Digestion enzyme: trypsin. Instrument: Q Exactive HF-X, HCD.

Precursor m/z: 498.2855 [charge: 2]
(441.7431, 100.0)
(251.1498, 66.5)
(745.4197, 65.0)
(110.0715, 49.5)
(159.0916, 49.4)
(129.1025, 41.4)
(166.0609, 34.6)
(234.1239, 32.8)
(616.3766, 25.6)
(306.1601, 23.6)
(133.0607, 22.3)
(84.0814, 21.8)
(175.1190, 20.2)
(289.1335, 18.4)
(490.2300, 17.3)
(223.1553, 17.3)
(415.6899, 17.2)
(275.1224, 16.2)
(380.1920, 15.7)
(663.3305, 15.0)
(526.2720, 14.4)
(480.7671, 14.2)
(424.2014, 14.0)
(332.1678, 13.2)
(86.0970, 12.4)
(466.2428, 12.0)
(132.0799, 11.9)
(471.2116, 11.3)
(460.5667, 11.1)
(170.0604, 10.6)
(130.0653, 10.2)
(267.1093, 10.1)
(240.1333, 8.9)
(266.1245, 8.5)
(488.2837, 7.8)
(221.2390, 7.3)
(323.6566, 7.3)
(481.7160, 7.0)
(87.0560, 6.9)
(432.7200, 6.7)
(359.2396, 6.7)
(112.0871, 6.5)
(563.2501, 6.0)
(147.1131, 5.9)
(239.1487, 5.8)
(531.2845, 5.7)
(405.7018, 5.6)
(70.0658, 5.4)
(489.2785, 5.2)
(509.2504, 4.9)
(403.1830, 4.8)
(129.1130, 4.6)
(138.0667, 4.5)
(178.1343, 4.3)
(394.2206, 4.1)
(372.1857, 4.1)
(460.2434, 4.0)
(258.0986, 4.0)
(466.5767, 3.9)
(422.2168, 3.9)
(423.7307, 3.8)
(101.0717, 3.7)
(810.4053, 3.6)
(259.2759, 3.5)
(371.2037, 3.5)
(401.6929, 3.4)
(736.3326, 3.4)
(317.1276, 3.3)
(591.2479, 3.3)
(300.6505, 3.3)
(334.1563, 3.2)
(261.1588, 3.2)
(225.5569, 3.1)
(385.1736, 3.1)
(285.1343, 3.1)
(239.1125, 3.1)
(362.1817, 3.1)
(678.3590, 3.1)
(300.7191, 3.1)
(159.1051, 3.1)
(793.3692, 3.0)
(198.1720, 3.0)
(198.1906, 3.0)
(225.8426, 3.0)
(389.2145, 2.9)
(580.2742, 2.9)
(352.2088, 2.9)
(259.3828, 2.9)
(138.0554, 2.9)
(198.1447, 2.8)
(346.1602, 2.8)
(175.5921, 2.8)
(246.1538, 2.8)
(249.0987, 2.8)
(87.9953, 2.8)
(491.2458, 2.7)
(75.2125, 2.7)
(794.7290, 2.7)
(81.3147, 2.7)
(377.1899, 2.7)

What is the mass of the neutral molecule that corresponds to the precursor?
994.556 Da; that is (m/z − 1.00728) times 2.

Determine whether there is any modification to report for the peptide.
The answer is no.

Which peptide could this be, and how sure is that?
LHEKELAR (0.99)

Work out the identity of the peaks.
84.0814 [K-17 immonium], 86.0970 [L/I immonium], 110.0715 [H immonium], 112.0871 [R-17 immonium], 129.1130 [R immonium], 175.1190 [y1], 223.1553 [a2], 246.1538 [y2], 251.1498 [b2], 359.2396 [y3], 362.1817 [b3-18], 380.1920 [b3], 441.7431 [y7^2+], 488.2837 [y4], 489.2785 [p-18^2+], 616.3766 [y5], 745.4197 [y6]
Further peaks fit a co-eluting peptide: WFHHQKN (2+, m/z 498.74): 133.0607 [y1], 334.1563 [b2], 389.2145 [y3], 471.2116 [b3], 526.2720 [y4], 663.3305 [y5], 736.3326 [b5]